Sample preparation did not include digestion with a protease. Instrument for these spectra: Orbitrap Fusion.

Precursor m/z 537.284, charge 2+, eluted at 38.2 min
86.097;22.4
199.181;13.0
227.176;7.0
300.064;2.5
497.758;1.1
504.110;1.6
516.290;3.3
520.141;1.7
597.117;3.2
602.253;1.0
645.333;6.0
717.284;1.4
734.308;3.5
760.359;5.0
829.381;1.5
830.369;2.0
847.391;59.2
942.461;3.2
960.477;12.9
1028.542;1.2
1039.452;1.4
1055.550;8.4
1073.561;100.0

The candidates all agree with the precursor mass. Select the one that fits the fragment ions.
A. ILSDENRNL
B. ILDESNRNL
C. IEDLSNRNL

(A)
Ion matches (b and y): 7 for A, 5 for B and 3 for C.

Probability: 99%
Fragment ions: y4 516.290, y5 645.333, y6 760.359, y7 847.391, y8 960.477, b2 227.176, b8 942.461, y7-H2O 829.381, y7-NH3 830.369, a2 199.181, p 1073.561, imm(L/I) 86.097